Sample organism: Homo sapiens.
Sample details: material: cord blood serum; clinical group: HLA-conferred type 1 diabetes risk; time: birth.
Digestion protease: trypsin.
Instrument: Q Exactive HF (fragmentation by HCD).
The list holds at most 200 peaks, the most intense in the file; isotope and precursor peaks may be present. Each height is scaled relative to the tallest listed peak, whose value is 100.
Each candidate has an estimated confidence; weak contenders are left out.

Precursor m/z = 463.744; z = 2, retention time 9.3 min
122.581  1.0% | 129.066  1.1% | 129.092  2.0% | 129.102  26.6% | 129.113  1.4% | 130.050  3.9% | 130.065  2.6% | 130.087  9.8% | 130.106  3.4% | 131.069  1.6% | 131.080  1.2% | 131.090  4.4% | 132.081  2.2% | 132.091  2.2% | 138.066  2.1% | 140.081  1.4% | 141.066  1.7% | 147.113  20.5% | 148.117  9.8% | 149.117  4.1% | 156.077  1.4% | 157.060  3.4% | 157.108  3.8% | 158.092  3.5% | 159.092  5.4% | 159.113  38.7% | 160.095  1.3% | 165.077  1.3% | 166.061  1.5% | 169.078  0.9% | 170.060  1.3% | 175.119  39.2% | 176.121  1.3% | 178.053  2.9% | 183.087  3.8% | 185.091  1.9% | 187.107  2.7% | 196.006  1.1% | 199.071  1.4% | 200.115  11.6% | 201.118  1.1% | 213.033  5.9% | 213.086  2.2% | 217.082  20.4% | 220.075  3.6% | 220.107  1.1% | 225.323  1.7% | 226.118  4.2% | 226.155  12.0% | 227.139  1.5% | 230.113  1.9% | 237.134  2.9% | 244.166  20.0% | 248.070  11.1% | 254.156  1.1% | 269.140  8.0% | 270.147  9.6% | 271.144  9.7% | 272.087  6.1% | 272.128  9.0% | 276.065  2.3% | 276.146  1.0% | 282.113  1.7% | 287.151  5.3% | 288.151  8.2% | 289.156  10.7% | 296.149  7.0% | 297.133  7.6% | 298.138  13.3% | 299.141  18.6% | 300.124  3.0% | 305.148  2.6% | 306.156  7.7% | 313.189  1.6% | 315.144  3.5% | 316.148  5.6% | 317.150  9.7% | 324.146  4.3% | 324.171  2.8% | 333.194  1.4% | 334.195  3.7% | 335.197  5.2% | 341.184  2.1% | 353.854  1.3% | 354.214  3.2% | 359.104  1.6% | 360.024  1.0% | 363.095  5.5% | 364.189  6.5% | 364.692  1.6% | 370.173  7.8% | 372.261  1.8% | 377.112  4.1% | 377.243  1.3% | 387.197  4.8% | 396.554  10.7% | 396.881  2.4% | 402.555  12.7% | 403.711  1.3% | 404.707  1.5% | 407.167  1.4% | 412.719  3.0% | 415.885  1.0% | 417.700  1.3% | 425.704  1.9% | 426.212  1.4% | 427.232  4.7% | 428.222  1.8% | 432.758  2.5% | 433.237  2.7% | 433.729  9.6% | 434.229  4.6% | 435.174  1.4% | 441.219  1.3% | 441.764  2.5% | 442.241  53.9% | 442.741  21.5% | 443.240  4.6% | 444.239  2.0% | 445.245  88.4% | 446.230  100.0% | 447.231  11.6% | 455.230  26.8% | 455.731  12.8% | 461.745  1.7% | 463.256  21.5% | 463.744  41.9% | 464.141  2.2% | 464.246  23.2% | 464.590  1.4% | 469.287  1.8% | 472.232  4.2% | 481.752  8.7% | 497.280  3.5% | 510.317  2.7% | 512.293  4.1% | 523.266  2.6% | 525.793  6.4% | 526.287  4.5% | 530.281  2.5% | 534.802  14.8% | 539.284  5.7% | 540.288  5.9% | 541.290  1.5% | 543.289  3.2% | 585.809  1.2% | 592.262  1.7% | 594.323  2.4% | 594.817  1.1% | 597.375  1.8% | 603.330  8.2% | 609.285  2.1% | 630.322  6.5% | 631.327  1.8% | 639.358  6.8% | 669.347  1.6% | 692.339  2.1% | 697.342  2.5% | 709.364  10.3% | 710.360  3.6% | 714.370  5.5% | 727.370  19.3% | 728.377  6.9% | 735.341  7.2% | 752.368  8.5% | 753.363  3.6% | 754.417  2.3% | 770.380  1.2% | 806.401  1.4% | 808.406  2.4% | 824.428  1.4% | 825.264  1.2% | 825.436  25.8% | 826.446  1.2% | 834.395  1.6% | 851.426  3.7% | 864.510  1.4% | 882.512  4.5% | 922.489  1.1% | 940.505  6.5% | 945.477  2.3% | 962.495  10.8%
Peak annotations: precursor++ 463.744; y1 175.119; precursor-NH3++ 455.230; precursor++ 13C 464.246; y7 727.370; precursor-NH3++ 13C 455.731; b1 200.115; y7-H2O 709.364; b7 752.368; y3-NH3 370.173; b7-NH3 735.341; y7 13C 728.377; y6 630.322; y7++ 364.189; b5 540.288; y3 387.197; a5 512.293; y1-H2O 157.108; y1-NH3 158.092; y5 543.289; b5-NH3 523.266; y6 13C 631.327; y7++ 13C 364.692; b5 13C 541.290; R immonium 129.113; y1 13C 176.121; b4 441.219; b1 13C 201.118
Rank 1: [Carbamyl]-RPSGVPDR
Confidence in the match: 80%